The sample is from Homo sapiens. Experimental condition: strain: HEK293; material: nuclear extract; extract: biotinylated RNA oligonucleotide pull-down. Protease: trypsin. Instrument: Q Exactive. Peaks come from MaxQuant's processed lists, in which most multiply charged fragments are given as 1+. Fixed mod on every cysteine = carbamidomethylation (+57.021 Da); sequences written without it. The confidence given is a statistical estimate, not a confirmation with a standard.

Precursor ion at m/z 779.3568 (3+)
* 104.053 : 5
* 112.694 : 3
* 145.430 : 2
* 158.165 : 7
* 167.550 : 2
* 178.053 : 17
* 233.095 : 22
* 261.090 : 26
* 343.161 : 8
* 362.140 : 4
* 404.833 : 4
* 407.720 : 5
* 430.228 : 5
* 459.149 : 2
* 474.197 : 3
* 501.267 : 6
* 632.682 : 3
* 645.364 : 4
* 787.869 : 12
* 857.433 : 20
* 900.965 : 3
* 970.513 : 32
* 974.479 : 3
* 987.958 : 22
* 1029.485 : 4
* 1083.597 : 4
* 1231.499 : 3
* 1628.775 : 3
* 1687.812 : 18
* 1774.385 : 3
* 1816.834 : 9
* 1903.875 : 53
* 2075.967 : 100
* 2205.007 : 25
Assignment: METASELGREEEDDVDLELR
Certainty: confident, 99%
Modified residues: none
Formula: C94H154N26O41S
Bonds covered: 10 of 19
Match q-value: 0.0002
Protein match: Pre-mRNA-splicing factor SYF1 (XAB2, Q9HCS7)
Protein positions: 311-330
Order not fixed by the main ion series: G8-E12, D14-V15, D16-R20
Fragment matches: 104.053 [imm M]; 233.095 [a2]; 261.090 [b2]; 362.140 [b3]; 430.228 [y7(2+)]; 645.364 [y5]; 787.869 [y13(2+)]; 974.479 [y8]; 987.958 [y17(2+)]; 1029.485 [y18-H2O(2+)]; 1687.812 [y14]; 1816.834 [y15]; 1903.875 [y16]; 2075.967 [y18]; 2205.007 [y19]